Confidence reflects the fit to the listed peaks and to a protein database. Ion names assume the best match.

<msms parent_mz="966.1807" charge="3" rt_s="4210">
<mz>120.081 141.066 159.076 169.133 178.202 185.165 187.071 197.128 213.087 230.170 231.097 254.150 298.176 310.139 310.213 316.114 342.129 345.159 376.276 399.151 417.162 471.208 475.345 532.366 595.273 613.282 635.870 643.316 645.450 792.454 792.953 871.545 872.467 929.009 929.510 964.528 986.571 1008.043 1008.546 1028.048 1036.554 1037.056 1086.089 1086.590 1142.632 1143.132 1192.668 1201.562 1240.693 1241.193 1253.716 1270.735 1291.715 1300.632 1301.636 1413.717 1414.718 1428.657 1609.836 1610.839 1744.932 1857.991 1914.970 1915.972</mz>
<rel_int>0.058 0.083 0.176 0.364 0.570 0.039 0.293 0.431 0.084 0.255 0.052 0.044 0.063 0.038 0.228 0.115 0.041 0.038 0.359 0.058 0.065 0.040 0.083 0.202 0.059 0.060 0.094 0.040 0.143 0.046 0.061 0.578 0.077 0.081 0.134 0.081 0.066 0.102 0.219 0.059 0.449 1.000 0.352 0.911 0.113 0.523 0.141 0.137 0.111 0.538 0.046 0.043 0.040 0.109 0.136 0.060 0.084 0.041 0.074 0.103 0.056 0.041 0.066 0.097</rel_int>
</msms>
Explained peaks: y17(2+) M+1 1037.056, y6 871.545, y17(2+) 1036.554, y1 376.276, y18(2+) 1086.089, b2 187.071, whole tag 230.170, internal PVI 310.213, y16(2+) M+1 1008.546, y3 532.366, a2 159.076, y4 645.450, y14(2+) M+1 929.510, b3 316.114, y19(2+) 1142.632, y21(2+) 1240.693, y16(2+) 1008.043, y9(2+) 635.870, y2 475.345, y14(2+) 929.009, y15(2+) 964.528, y13(2+) 872.467, y7 986.571, b4 417.162, internal TPV 298.176, y12(2+) M+1 792.953, b6 613.282, y17-17(2+) 1028.048, b6-18 595.273, b4-18 399.151, y12(2+) 792.454, y9-17 1253.716, y9 1270.735, internal DPE 342.129, internal ALC(cam) 345.159
Rank 1: GEETPVIVGSALC(cam)ALEQRDPELGVK(tmt)
Probability: 0.99
Mods: carbamidomethylation on C13 and a TMT 6/10/11-plex tag on K25
Intensity explained: 54%
Backbone bonds with an ion: 18 of 24
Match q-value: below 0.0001
Protein match: Elongation factor Tu, mitochondrial (Tufm, Q8BFR5)
Position in protein: 210-234

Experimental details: The sample was sourced from Mus musculus. Sample details: run type: fraction series; material: liver; genotype: Hlcs floxed; time: 24 h fasted; tmt mix: eGFP-injected control and iCre-injected Hlcs liver knockout; fraction: 16. The protease here was trypsin. Note that the data were acquired on Orbitrap Fusion Lumos with HCD fragmentation.